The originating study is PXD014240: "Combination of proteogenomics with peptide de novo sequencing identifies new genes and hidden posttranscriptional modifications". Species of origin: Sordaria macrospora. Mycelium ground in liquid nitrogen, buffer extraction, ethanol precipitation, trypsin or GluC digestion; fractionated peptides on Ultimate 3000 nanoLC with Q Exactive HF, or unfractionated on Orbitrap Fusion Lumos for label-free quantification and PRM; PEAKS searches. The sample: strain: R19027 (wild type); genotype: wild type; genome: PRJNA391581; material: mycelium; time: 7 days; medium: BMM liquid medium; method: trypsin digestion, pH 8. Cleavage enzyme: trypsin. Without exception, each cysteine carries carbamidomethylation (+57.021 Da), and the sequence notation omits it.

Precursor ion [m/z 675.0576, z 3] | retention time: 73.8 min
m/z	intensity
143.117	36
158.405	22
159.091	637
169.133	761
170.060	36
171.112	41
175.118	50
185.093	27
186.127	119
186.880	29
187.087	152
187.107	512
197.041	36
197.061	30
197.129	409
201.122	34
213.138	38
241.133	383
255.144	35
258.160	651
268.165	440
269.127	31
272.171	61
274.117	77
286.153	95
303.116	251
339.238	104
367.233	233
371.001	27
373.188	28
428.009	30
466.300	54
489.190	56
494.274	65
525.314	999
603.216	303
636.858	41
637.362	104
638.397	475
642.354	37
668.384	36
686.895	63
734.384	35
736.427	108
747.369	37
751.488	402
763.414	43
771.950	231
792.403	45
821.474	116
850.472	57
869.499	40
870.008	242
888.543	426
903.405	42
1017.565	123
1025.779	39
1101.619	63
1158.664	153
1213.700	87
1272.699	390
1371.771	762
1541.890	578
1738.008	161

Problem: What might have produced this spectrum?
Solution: WVPVAVVNGNVHILPGVPR
Confidence: confident, 99%

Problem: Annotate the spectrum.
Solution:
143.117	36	int VA-CO
158.405	22	?
159.091	637	imm(W)
169.133	761	int VP-CO
170.060	36	?
171.112	41	int VA
175.118	50	y1
185.093	27	?
186.127	119	y3 2+
186.880	29	?
187.087	152	?
187.107	512	?
197.041	36	?
197.061	30	?
197.129	409	int VP
201.122	34	?
213.138	38	?
241.133	383	?
255.144	35	y2-NH3
258.160	651	a2
268.165	440	int PVA
269.127	31	?
272.171	61	y2
274.117	77	?
286.153	95	b2
303.116	251	?
339.238	104	?
367.233	233	int VPVA
371.001	27	?
373.188	28	?
428.009	30	?
466.300	54	int PVAVV
489.190	56	?
494.274	65	?
525.314	999	y5
603.216	303	?
636.858	41	b12 2+
637.362	104	?
638.397	475	y6
642.354	37	?
668.384	36	?
686.895	63	?
734.384	35	?
736.427	108	?
747.369	37	?
751.488	402	y7
763.414	43	?
771.950	231	?
792.403	45	?
821.474	116	?
850.472	57	?
869.499	40	y17 2+
870.008	242	?
888.543	426	y8
903.405	42	?
1017.565	123	?
1025.779	39	?
1101.619	63	?
1158.664	153	y11
1213.700	87	?
1272.699	390	b12
1371.771	762	y13
1541.890	578	y15
1738.008	161	y17

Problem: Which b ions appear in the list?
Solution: b2 and b12.

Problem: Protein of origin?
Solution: MoaB/Mog domain-containing protein (SMACR_09274, A0A8S8ZH58), residues 126 to 144.